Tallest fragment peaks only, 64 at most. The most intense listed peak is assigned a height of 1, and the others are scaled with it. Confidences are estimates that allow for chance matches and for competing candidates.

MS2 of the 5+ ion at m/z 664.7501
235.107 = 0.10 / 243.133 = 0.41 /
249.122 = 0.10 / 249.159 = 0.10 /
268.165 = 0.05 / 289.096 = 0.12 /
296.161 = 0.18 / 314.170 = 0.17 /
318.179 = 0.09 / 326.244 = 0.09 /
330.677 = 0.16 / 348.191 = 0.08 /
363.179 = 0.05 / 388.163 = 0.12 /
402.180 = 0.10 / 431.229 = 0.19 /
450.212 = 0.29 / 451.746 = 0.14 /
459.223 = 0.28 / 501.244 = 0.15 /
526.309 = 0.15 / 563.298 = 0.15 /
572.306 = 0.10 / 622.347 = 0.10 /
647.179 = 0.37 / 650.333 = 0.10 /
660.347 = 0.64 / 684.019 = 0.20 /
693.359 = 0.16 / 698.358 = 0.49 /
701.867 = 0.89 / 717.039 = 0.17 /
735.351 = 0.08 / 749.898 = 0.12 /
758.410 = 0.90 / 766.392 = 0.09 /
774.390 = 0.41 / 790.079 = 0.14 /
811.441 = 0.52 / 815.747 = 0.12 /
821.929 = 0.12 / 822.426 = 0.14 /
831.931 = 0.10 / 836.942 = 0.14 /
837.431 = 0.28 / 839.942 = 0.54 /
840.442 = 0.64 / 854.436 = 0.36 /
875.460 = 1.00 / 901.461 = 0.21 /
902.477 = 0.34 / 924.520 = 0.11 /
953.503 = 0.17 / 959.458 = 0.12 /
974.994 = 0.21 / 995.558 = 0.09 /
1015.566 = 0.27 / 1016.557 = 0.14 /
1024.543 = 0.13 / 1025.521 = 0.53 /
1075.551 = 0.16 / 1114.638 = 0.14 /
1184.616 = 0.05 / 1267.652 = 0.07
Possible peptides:
  ILVGQGNDGVAFVTFEYNKGSQAILGDGHGKK, 90%
Mods: none; Calculated monoisotopic mass: 3318.6997 Da; Explained intensity: 26%; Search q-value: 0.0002
Marked peaks:
y5: 526.309
y7 +GD: 698.358
y8 +L: 811.441
y9 +I: 924.520
y10 +A: 995.558
y16(2+): 836.942
y17(2+) +E: 901.461
y18(2+) +F: 974.994
y18(3+): 650.333
y19(2+) +T: 1025.521
y19(3+): 684.019
y20(3+) +V: 717.039
b3 +ILV: 326.244
b9: 854.436
b10 +V: 953.503
b11 +A: 1024.543
int(VAF): 318.179
int(FVT): 348.191

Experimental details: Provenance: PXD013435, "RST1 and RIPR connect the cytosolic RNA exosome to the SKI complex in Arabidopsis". The origin of the sample is Arabidopsis thaliana. Co-immunoprecipitation proteomics in Arabidopsis flower buds to identify partners of the cytosolic RNA exosome. GFP-tagged RST1, RIPR, RRP41, RRP45B/CER7 and RRP45A were used as baits, compared with control IPs (wild type or free GFP with anti-GFP antibodies, and anti-HA IPs). Protein digestion was performed with trypsin. These spectra were measured on Q Exactive.